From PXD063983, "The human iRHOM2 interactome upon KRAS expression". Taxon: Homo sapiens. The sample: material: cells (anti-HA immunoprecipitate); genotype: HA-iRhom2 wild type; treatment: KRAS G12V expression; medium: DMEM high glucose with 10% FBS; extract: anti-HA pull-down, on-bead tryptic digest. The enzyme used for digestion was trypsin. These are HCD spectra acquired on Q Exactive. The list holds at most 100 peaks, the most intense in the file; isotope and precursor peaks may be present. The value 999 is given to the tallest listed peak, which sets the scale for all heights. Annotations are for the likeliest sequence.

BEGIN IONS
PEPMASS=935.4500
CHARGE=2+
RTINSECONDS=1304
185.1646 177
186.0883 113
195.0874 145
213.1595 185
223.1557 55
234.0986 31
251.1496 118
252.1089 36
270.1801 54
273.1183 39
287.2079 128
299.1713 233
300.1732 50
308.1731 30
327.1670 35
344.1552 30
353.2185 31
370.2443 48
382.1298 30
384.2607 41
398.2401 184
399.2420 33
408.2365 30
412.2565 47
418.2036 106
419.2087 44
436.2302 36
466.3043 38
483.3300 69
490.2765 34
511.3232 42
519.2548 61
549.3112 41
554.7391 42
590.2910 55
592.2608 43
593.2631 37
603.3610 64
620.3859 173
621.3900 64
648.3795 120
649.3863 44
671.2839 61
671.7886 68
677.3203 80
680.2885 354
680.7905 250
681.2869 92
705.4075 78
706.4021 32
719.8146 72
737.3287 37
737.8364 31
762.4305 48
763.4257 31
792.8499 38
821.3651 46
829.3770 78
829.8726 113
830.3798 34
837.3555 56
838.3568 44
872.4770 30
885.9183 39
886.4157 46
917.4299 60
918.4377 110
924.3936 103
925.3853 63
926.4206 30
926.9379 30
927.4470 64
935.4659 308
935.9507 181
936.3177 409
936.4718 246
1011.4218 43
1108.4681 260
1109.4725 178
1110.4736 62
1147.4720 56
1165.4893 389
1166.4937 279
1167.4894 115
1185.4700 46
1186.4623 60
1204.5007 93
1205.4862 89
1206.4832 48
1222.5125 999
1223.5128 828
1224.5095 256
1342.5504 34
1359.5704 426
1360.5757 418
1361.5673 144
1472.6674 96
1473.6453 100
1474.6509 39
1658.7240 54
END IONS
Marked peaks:
418.2036	y4
519.2548	y5
590.2910	y6
677.3203	y7
837.3555	y8
924.3936	y9
1011.4218	y10
1108.4681	y11
554.7391	y11 2+
1165.4893	y12
1222.5125	y13
1359.5704	y14
680.2885	y14 2+
1472.6674	y15
829.3770	y17 2+
885.9183	y18 2+
213.1595	b2
270.1801	b3
398.2401	b4
511.3232	b5
648.3795	b6
705.4075	b7
762.4305	b8
273.1183	y2-NH3
344.1552	y3-NH3
1147.4720	y12-H2O
1204.5007	y13-H2O
1205.4862	y13-NH3
1342.5504	y14-NH3
671.2839	y14-H2O 2+
671.7886	y14-NH3 2+
185.1646	a2
370.2443	a4
483.3300	a5
620.3859	a6
926.9379	prec-NH3 2+
186.0883	GQ internal
195.0874	HG internal
223.1557	LH-CO internal
251.1496	LH internal
252.1089	HGG internal
299.1713	LGQ internal
308.1731	LHG internal
412.2565	LGQL internal
436.2302	GQLH internal
300.1732	LGQ internal M+1
399.2420	b4 M+1
419.2087	y4 M+1
621.3900	a6 M+1
649.3863	b6 M+1
680.7905	y14 2+ M+1
681.2869	y14 2+ M+2
829.8726	y17 2+ M+1
830.3798	y17 2+ M+2
838.3568	y8 M+1
886.4157	y18 2+ M+1
927.4470	prec-NH3 2+ M+1
1109.4725	y11 M+1
1110.4736	y11 M+2
1166.4937	y12 M+1
1167.4894	y12 M+2
1206.4832	y13-NH3 M+1
1223.5128	y13 M+1
1224.5095	y13 M+2
1360.5757	y14 M+1
1361.5673	y14 M+2
Proposed peptide: VLGQLHGGPSSC[Carbamidomethyl]SATGADR (0.99)
Elemental formula: C75H124N26O28S
Calculated monoisotopic mass: 1868.8799 Da
Precursor mass error: +3.0 ppm
Share of listed intensity explained: 77%
Cleavages seen: 15 of 18
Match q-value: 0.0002
Source protein: Lysyl endopeptidase (Q7M135)
Measured neutral mass: 1868.885 Da